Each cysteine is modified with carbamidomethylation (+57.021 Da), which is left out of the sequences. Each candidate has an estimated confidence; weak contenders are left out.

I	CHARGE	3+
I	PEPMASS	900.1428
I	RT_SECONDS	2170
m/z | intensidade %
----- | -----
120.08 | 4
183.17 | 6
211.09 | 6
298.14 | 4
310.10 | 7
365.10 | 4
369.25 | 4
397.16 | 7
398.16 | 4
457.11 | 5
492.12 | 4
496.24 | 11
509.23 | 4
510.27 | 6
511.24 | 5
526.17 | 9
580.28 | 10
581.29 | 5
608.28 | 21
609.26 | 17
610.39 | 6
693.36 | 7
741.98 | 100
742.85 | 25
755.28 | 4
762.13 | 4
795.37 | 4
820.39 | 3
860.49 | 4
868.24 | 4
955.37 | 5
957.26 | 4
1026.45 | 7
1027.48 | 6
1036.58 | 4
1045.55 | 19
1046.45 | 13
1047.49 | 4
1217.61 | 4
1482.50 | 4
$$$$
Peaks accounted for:
ion	m/z
imm F	120.08
b4	397.16
b5	496.24
y4-NH3	509.23
y4	526.17
y12(2+)	693.36
y13(2+)	741.98
y6	755.28
b9	860.49
y7	868.24
y8	955.37
y9	1026.45
y9 M+1	1027.48
y20-H2O(2+)	1036.58
y20(2+)	1045.55
y13	1482.50
Candidate: VSPLVLPPGISGVPPFDASLNDSTYR
How sure: 90%
Modified residues: none | Molecular formula: C123H192N30O38 | Intensity explained: 53% | Bonds covered: 11 of 25 | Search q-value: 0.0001 | Protein match: LD30865p1 (spen-RB, M9WDZ2) | Residues: 574-599 | Stretches of unproven order: V1-L4, P7-G9, I10-V13, P15-D17, N21-D22, S23-R26

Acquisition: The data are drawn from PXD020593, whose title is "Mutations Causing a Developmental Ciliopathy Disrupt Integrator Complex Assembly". The study covers Drosophila melanogaster and Homo sapiens. Recorded for this sample: strain: S2. The proteins were cleaved with trypsin. MS instrument: Orbitrap Fusion. Fragment m/z values are accurate only to about 0.5.